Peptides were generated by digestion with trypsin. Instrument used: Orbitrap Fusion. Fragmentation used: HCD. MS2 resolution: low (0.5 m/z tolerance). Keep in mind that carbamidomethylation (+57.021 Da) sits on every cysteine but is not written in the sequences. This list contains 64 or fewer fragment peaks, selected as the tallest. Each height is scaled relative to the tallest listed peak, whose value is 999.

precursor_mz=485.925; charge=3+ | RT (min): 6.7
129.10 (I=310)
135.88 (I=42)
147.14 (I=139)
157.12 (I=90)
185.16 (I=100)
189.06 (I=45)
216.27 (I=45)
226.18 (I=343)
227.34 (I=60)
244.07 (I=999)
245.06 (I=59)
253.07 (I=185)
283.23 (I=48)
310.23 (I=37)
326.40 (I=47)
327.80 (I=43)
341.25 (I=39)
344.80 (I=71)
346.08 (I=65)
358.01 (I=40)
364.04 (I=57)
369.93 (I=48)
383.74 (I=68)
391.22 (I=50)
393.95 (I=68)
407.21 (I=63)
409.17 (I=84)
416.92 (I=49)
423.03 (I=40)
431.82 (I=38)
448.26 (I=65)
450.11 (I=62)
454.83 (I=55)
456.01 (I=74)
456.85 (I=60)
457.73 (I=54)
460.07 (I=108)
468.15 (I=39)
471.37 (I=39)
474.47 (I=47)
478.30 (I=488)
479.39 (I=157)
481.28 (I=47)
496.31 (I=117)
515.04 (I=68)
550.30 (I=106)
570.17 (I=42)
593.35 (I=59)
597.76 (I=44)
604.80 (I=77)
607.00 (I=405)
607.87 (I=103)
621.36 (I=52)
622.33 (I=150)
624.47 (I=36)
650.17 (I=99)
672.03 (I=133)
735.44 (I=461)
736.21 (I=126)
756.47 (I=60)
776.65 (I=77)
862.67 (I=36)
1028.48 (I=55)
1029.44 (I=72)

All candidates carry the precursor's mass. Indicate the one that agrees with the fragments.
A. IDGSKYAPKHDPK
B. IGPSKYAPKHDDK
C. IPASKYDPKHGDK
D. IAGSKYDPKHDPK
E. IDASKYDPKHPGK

Answer: D

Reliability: 99%
Peak identities: {"y1-H2O": 129.10, "y1": 147.14, "a2": 157.12, "b2": 185.16, "y2-H2O": 226.18, "y2": 244.07, "y3-H2O": 341.25, "b8++": 416.92, "y4-H2O": 478.30, "y4-H2O M+1": 479.39, "y4": 496.31, "b11++": 607.00, "y5": 624.47, "y12++": 672.03, "b7": 735.44}